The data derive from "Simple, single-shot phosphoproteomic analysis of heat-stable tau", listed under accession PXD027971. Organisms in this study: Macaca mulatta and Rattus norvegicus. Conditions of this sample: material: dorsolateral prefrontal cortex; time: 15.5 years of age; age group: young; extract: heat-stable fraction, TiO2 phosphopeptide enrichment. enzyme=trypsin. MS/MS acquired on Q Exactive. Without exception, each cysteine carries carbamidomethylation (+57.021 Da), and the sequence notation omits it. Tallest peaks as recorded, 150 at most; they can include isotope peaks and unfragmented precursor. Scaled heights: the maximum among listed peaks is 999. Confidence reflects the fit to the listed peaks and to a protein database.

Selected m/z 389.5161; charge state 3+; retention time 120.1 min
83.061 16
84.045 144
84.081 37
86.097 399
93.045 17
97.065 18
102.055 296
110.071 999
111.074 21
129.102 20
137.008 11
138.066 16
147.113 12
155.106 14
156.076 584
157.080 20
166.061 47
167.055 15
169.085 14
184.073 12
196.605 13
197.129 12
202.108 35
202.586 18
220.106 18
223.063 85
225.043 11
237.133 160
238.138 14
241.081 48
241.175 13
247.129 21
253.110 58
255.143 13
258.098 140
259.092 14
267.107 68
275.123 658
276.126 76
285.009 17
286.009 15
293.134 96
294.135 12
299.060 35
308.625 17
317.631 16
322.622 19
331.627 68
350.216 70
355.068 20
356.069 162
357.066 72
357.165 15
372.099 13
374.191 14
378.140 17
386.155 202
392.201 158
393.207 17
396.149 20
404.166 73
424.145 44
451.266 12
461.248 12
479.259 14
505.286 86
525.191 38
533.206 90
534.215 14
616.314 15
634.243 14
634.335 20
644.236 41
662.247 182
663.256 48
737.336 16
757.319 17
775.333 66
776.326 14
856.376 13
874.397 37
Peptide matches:
1. HHEEEIVHH 99%
Mods: none
Formula: C50H71N17O16
Calculated mass: 1165.5265 Da
Mass error: +0.0 ppm
Backbone bonds with an ion: 7 of 8
Taxon: Macaca mulatta
Termini: one end was not made by the enzyme
Residues whose order the peaks leave open: none
Peak assignments:
84.045 imm(E-H2O)
86.097 imm(L/I)
102.055 imm(E)
110.071 imm(H)
111.074 imm(H) 13C
138.066 b2^2+
156.076 y1
157.080 y1 13C
196.605 y3^2+
202.586 b3^2+
237.133 VH internal
238.138 VH internal 13C
241.081 EE-H2O internal
247.129 a2
259.092 EE internal
267.107 b4^2+
275.123 b2
276.126 b2 13C
293.134 y2
294.135 y2 13C
322.622 b5-H2O^2+
331.627 b5^2+
350.216 IVH internal
374.191 y3-H2O
378.140 HEE-H2O internal
386.155 b3-H2O
392.201 y3
393.207 y3 13C
396.149 HEE internal
404.166 b3
479.259 EIVH internal
505.286 y4
525.191 HEEE internal
533.206 b4
534.215 b4 13C
616.314 y5-H2O
644.236 b5-H2O
662.247 b5
663.256 b5 13C
757.319 b6-H2O
775.333 b6
874.397 b7